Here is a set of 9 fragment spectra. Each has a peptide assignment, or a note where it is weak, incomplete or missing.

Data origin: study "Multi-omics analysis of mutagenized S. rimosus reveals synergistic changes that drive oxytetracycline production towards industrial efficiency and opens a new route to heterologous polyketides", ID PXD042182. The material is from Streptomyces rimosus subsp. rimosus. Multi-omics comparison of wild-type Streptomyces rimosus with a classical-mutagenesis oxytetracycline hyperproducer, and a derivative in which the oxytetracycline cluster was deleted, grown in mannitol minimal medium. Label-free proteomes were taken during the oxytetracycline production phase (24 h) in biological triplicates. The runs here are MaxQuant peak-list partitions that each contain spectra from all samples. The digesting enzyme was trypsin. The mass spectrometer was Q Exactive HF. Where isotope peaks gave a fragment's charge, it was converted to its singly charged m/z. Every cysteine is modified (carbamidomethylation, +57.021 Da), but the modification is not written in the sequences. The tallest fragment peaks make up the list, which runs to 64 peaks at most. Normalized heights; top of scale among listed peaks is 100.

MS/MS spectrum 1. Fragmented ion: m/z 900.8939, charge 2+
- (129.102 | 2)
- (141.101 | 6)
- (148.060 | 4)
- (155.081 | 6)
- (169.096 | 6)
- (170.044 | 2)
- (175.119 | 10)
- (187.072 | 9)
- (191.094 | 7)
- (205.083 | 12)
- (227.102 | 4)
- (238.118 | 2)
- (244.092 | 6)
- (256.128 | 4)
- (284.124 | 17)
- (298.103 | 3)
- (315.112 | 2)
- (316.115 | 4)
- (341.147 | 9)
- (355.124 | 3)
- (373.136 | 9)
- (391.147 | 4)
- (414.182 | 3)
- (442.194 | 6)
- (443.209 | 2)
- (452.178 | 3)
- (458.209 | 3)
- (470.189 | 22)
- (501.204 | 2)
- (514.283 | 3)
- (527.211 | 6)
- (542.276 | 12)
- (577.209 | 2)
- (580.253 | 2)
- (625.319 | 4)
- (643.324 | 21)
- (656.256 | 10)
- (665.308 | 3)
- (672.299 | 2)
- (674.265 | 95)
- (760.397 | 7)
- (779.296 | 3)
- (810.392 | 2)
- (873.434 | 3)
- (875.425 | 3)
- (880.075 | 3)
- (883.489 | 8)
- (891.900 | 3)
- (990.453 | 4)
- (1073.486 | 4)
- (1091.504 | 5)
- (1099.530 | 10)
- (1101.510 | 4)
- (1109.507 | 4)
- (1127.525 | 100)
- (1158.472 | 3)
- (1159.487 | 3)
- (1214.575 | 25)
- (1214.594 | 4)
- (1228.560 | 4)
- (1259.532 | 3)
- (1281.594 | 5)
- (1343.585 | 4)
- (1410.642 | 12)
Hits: unknown
Measured neutral mass: 1799.773 Da

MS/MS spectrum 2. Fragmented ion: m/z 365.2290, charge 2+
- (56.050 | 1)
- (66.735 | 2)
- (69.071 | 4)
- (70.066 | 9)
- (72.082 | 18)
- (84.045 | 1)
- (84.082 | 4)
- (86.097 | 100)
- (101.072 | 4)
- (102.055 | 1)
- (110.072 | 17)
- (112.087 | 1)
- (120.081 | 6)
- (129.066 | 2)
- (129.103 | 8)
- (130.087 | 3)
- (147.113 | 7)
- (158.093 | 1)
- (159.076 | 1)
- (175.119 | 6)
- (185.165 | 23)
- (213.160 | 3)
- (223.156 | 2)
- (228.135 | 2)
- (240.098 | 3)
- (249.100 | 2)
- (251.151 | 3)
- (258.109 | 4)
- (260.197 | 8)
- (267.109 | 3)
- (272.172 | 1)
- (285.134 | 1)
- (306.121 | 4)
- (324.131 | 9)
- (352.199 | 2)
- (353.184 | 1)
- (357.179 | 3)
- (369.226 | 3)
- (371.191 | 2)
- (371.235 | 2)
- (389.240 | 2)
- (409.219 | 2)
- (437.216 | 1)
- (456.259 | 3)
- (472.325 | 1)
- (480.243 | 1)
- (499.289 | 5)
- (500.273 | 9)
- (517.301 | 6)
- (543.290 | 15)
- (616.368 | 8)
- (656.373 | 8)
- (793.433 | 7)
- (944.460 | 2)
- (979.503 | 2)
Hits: no peptide assigned
Measured neutral mass: 728.443 Da

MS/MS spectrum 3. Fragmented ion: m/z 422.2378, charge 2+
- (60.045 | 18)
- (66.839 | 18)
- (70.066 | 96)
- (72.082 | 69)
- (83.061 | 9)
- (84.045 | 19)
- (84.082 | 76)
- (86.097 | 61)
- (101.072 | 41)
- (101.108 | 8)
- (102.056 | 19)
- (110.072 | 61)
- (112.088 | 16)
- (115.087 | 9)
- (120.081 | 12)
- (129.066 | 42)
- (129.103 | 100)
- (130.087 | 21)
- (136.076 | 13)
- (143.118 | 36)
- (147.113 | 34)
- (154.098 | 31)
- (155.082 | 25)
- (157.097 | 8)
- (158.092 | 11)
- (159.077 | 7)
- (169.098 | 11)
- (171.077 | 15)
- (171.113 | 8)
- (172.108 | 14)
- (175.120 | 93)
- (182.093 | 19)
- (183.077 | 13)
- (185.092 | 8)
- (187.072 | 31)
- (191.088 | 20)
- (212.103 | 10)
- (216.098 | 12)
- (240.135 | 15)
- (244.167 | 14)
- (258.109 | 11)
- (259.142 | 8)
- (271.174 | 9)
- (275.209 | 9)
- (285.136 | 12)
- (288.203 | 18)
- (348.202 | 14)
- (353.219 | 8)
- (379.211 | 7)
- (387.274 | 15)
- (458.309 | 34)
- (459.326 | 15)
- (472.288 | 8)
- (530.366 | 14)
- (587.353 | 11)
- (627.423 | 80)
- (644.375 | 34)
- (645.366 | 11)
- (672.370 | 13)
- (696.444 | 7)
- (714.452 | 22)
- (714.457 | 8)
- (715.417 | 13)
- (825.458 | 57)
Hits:
  QAGEAVLR - 99%
Mods: none
Elemental formula: C35H62N12O12
Theoretical neutral mass: 842.4610 Da
Intensity explained: 33%
Taxon: Streptomyces rimosus
Measured neutral mass: 842.461 Da
Fragment annotation: 175.120 (y1 +R); 288.203 (y2 +L); 387.274 (y3 +V); 458.309 (y4 +A); 587.353 (y5 +E); 644.375 (y6 +G); 715.417 (y7 +A); 158.092 (y1-NH3); 271.174 (y2-NH3); 182.093 (b2-H2O); 183.077 (b2-NH3); 101.072 (a1); 172.108 (a2); 258.109 (int. AGE); 72.082 (imm. V); 84.045 (imm. E-H2O); 86.097 (imm. L/I); 102.056 (imm. E); 112.088 (imm. R-NH3)

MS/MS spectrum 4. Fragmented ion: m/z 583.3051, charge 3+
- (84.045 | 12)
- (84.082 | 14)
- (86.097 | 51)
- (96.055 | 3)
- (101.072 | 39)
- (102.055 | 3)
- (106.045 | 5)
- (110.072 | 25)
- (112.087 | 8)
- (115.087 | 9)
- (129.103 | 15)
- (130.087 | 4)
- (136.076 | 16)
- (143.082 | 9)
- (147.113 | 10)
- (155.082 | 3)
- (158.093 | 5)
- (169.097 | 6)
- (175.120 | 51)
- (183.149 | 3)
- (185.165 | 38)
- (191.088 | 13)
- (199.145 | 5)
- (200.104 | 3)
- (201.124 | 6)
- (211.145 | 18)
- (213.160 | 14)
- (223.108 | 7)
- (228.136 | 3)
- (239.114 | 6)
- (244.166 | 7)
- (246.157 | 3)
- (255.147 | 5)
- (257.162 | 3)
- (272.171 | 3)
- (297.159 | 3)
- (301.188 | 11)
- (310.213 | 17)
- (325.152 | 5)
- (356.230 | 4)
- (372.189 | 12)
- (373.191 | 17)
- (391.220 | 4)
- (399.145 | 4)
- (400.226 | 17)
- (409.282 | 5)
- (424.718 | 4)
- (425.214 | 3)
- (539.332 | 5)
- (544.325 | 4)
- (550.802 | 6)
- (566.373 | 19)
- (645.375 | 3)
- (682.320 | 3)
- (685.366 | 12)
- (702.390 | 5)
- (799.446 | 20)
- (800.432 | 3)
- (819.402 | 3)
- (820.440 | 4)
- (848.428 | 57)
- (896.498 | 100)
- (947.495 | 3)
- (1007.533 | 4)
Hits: no peptide assigned
Measured neutral mass: 1746.893 Da

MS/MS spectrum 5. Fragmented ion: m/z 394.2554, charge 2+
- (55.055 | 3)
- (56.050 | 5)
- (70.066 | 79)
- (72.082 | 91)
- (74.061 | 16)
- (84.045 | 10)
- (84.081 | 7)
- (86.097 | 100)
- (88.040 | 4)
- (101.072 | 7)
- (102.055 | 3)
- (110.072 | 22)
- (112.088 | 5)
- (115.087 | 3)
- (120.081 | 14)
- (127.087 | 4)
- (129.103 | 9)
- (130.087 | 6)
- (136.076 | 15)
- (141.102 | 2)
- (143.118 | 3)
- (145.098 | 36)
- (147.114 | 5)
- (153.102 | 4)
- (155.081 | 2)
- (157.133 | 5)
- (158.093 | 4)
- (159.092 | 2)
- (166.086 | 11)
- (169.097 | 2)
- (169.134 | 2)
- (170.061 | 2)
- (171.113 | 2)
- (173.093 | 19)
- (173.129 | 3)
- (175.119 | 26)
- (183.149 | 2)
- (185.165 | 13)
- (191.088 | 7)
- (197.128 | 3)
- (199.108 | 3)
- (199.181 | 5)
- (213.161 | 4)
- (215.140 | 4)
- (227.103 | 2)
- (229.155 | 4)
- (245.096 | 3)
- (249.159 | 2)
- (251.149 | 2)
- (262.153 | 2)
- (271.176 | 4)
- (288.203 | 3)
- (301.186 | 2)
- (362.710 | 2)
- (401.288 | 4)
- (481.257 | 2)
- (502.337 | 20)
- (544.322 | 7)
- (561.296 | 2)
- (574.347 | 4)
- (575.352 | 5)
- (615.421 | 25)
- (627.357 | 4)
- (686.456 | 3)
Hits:
  TALTLLR - 95%
Mods: none
Elemental formula: C35H66N10O10
Theoretical neutral mass: 786.4963 Da
Intensity explained: 39%
Taxon: Streptomyces rimosus
Measured neutral mass: 786.496 Da
Fragment annotation: 175.119 (y1 +R); 288.203 (y2 +L); 401.288 (y3 +L); 502.337 (y4 +T); 615.421 (y5 +L); 686.456 (y6 +A); 173.093 (b2 +TA); 158.093 (y1-NH3); 271.176 (y2-NH3); 155.081 (b2-H2O); 74.061 (a1); 145.098 (a2); 86.097 (imm. L/I); 112.088 (imm. R-NH3)

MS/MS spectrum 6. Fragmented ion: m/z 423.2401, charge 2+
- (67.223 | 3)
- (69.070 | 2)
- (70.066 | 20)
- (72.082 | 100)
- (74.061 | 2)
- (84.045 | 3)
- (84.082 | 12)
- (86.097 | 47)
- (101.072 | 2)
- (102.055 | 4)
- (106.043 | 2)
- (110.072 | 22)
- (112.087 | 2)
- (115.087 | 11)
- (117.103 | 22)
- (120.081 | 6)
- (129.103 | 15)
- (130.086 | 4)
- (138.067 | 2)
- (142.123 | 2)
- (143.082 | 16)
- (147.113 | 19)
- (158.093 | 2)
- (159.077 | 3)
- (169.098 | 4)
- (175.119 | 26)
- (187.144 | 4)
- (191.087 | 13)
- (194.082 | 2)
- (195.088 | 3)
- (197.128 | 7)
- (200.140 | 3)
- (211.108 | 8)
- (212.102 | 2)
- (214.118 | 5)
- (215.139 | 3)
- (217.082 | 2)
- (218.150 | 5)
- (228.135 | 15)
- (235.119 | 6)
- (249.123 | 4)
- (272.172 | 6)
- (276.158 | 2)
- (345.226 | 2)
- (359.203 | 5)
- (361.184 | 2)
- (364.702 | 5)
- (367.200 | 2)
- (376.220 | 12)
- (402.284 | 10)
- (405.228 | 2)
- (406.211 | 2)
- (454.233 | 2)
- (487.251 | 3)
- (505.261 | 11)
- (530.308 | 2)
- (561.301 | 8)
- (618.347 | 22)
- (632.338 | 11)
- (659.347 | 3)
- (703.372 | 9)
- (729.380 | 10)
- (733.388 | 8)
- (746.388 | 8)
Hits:
  VQIEGTAK - 90%
Mods: none
Elemental formula: C36H64N10O13
Theoretical neutral mass: 844.4654 Da
Intensity explained: 52%
Taxon: Streptomyces rimosus
Measured neutral mass: 844.466 Da
Fragment annotation: 147.113 (y1 +K); 218.150 (y2 +A); 376.220 (y4 +GT); 505.261 (y5 +E); 618.347 (y6 +I); 228.135 (b2 +VQ); 129.103 (y1-H2O); 130.086 (y1-NH3); 487.251 (y5-H2O); 729.380 (y7-NH3); 364.702 (y7-H2O++); 211.108 (b2-NH3); 200.140 (a2); 159.077 (int. GT); 72.082 (imm. V); 74.061 (imm. T); 84.045 (imm. E-H2O); 84.082 (imm. K-NH3); 86.097 (imm. L/I); 101.072 (imm. Q); 102.055 (imm. E)

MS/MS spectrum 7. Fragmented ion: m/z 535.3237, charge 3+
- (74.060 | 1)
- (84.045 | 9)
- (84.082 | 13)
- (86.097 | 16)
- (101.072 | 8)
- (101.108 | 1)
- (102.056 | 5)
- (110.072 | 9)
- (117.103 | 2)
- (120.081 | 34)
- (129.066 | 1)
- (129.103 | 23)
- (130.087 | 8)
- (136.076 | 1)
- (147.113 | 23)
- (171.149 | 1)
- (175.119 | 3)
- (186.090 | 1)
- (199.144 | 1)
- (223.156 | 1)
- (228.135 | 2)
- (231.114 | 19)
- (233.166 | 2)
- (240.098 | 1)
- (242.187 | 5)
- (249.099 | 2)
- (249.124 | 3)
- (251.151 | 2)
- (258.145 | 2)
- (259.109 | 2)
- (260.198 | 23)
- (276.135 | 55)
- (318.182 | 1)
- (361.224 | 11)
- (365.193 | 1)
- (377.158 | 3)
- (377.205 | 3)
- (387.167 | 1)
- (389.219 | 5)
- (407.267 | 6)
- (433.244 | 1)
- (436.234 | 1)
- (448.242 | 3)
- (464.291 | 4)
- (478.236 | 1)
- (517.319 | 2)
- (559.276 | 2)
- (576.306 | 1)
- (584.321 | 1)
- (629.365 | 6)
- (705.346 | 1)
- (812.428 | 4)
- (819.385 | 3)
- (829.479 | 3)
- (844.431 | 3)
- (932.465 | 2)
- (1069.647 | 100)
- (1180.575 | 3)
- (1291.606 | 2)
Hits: no reliable match
Measured neutral mass: 1602.949 Da

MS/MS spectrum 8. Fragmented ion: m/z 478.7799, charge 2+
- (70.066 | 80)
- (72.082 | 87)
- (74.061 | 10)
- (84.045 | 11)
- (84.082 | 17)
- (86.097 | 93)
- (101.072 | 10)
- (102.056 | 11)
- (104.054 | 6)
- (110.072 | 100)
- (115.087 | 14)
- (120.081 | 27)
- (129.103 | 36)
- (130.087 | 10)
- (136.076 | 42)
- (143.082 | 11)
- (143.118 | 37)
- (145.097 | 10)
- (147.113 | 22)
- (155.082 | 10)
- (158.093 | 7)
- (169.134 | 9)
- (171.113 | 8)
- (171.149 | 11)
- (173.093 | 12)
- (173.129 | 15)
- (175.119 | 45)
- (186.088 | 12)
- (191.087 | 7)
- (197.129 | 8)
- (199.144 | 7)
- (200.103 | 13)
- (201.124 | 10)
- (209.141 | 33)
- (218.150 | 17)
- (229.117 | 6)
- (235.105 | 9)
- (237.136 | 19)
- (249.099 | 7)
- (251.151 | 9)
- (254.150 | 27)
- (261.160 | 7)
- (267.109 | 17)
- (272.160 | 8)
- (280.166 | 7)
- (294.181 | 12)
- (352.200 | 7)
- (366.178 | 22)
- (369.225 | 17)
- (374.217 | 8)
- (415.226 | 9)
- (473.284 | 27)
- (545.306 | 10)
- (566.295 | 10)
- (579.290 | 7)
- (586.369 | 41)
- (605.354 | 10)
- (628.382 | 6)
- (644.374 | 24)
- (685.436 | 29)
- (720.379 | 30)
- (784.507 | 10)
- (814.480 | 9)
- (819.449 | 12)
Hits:
  AAGLVVEAAR - 60%
Measured neutral mass: 955.545 Da
Fragment annotation: 175.119 (y1 +R); 545.306 (y5); 644.374 (y6 +V); 814.480 (y8 +GL); 143.082 (b2 +AA); 200.103 (b3 +G); 158.093 (y1-NH3); 115.087 (a2); 72.082 (imm. V); 84.045 (imm. E-H2O); 86.097 (imm. L/I); 102.056 (imm. E)

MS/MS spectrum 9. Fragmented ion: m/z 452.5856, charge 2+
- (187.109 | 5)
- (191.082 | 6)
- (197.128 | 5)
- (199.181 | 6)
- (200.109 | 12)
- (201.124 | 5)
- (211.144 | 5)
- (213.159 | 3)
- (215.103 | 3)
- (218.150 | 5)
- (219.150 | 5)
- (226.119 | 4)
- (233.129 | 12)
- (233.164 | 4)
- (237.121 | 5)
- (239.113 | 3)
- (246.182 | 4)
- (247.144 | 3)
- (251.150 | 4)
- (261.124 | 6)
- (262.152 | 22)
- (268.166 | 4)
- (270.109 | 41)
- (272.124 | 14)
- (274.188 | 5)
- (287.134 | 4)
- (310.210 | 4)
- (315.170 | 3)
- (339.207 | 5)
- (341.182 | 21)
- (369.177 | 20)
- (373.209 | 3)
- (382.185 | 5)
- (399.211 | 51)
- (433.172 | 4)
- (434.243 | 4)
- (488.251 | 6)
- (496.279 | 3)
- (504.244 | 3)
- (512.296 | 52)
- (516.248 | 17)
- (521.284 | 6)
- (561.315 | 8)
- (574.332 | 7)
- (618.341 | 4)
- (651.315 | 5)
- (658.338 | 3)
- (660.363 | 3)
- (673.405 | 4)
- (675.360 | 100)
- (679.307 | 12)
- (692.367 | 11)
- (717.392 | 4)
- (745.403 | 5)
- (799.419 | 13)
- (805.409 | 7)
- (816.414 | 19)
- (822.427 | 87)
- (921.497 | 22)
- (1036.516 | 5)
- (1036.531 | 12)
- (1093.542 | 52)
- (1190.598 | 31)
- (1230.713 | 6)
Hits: unidentified
Measured neutral mass: 903.157 Da